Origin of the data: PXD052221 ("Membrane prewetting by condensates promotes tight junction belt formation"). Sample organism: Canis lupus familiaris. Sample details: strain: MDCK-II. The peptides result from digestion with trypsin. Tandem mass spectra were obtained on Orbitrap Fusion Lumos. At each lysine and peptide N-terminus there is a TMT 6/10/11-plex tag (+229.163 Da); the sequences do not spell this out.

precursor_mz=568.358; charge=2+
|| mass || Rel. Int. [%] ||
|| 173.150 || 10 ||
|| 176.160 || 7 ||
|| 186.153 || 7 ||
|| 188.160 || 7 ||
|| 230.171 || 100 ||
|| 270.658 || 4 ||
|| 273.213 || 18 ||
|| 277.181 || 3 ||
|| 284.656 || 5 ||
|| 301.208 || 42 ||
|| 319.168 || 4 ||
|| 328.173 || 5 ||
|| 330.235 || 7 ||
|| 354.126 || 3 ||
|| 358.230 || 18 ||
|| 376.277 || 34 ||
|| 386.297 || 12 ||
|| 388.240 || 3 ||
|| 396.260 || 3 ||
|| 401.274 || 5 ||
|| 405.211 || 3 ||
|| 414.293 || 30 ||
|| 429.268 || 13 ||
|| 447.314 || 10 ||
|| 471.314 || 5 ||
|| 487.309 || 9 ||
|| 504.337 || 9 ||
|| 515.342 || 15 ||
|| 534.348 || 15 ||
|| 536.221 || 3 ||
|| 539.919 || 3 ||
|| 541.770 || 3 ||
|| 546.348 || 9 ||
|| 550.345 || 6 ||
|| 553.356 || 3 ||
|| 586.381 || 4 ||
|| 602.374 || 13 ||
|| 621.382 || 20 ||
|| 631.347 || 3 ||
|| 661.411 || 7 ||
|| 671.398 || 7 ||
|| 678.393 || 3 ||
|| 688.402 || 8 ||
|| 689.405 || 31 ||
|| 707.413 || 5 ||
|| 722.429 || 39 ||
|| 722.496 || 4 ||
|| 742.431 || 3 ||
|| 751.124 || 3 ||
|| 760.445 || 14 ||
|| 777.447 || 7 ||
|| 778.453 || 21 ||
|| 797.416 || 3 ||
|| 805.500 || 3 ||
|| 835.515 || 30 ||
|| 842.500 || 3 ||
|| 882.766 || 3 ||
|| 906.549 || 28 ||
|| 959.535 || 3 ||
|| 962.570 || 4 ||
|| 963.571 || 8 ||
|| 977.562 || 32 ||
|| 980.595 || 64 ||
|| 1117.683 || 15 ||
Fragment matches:
| m/z | ion |
|---|---|
| 230.17 | tag ion |
| 273.21 | a1 |
| 301.21 | b1 |
| 376.28 | y1 |
| 386.30 | a2 |
| 414.29 | b2 |
| 447.31 | y2 |
| 515.34 | b3 |
| 534.35 | y3 |
| 602.37 | b4 |
| 621.38 | y4 |
| 661.41 | a5 |
| 671.40 | b5-H2O |
| 689.41 | b5 |
| 722.43 | y5 |
| 742.43 | b6-H2O |
| 760.45 | b6 |
| 835.52 | y6 |
Best hit: AITSSAK - confident, 99%
Calculated mass: 1134.7014 Da; Share of listed intensity explained: 54%; Cleavages seen: 6 of 6; Residues whose order the peaks leave open: none